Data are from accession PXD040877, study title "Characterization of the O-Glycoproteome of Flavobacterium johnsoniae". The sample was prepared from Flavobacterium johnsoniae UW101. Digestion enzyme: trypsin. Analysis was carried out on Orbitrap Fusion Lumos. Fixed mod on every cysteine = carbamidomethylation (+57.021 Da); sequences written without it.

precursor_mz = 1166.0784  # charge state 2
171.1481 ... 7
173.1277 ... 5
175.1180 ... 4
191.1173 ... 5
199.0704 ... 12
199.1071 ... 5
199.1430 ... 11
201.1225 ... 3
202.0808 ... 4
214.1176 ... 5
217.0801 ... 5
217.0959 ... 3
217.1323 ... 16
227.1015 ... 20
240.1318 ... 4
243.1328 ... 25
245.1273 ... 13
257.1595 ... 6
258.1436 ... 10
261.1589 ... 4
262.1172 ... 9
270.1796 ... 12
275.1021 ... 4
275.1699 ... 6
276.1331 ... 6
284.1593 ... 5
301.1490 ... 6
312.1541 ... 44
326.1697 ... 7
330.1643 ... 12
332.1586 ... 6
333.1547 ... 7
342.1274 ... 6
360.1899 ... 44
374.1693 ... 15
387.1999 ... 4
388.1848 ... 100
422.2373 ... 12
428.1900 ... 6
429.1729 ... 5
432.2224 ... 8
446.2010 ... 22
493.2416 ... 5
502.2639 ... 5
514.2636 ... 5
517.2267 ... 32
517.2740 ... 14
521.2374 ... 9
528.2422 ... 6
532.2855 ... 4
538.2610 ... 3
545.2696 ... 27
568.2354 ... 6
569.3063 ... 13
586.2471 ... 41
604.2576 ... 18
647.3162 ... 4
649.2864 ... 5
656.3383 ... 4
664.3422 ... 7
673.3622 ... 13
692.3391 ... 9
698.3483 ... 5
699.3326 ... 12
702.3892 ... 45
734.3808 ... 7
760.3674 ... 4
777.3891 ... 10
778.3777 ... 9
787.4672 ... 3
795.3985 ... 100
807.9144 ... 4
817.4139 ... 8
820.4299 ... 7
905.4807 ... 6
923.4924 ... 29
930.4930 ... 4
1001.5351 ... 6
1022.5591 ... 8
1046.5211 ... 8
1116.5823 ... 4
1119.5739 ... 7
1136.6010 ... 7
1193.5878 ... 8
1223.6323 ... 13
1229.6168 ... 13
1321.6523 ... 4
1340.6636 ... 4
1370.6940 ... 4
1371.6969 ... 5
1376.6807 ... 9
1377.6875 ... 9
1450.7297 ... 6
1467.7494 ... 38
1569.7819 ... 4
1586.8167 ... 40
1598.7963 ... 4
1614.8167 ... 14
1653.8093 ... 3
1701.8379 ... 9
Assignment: (pyro)-QYIESIFPFSNVKPEFFQK
Conf.: 99%
PTMs: cyclisation to pyroglutamate on the N-terminus
Molecular formula: C114H159N23O30
Precursor error: -8.6 ppm
Fragment assignments:
internal SI-CO 173.1277
internal ES-H2O 199.0704
internal PE-CO 199.1071
internal SI 201.1225
internal SN 202.0808
internal NV 214.1176
internal ES 217.0801
internal FP-CO 217.1323
internal PE 227.1015
internal IE 243.1328
internal FP 245.1273
y2-H2O 257.1595
y2-NH3 258.1436
internal IF 261.1589
b2 275.1021
y2 275.1699
internal FQ 276.1331
internal SNV 301.1490
internal IES-H2O 312.1541
internal IES 330.1643
internal PFS 332.1586
a3 360.1899
internal PEF 374.1693
b3 388.1848
y3 422.2373
internal PFSN 446.2010
internal KPEF 502.2639
b4 517.2267
internal PEFF 521.2374
internal PFSNV 545.2696
y4 569.3063
b5-H2O 586.2471
b5 604.2576
internal PFSNVK 673.3622
y5 698.3483
b6-H2O 699.3326
y12++ 734.3808
b13-NH3++ 760.3674
y6-H2O 777.3891
y6-NH3 778.3777
y6 795.3985
y13++ 807.9144
b14++ 817.4139
y7-H2O 905.4807
y7 923.4924
y8 1022.5591
y9-NH3 1119.5739
y9 1136.6010
y10 1223.6323
y11 1370.6940
y11 M+1 1371.6969
y12-NH3 1450.7297
y12 1467.7494
y13 1614.8167